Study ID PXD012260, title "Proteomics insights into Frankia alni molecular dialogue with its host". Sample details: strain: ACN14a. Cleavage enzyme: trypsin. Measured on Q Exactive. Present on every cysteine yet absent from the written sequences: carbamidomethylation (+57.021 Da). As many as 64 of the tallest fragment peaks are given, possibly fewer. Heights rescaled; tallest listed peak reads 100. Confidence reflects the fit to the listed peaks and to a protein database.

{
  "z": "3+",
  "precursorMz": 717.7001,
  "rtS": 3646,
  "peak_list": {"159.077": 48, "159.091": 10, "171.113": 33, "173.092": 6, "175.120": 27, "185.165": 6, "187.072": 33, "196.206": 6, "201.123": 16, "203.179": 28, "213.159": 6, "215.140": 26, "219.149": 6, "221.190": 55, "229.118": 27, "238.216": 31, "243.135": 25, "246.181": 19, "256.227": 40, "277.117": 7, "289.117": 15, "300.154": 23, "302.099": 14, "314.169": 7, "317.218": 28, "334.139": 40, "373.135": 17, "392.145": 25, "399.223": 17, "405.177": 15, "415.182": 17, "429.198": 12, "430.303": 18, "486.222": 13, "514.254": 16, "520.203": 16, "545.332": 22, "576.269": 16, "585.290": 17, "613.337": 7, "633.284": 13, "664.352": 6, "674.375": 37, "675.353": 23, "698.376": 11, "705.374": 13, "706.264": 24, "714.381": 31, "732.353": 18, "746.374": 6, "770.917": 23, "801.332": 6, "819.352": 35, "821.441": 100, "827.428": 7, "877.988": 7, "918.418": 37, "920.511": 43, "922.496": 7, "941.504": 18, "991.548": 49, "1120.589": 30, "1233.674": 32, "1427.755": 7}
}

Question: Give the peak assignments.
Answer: 246.181 is y2 +VK | 317.218 is y3 +A | 430.303 is y4 +L | 545.332 is y5 +D | 674.375 is y6 +E | 821.441 is y7 +F | 920.511 is y8 +V | 991.548 is y9 +A | 1120.589 is y10 +E | 1233.674 is y11 +I | 187.072 is b2 +DA | 334.139 is b3 +F | 405.177 is b4 +A | 520.203 is b5 +D | 706.264 is b7 +AD | 819.352 is b8 +L | 918.418 is b9 +V | 159.077 is a2 | 185.165 is internal LV-CO | 201.123 is internal DL-CO | 213.159 is internal LV | 215.140 is internal IE-CO | 229.118 is internal DL | 243.135 is internal IE | 277.117 is internal FE | 300.154 is internal ADL | 302.099 is internal DAD | 314.169 is internal IEA | 373.135 is internal ADAD | 392.145 is internal FED | 415.182 is internal DADL | 429.198 is internal EDLA

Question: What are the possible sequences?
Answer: DAFADADLVIEAVFEDLAVK
Estimated confidence: 99%
Probably mixed in: VAVETLITTGQVHVAGEVTTK, 3+, precursor 718.40. Ions: 171.113 is b2 | 399.223 is b4 | 705.374 is y7 | 941.504 is y9 | 1427.755 is y14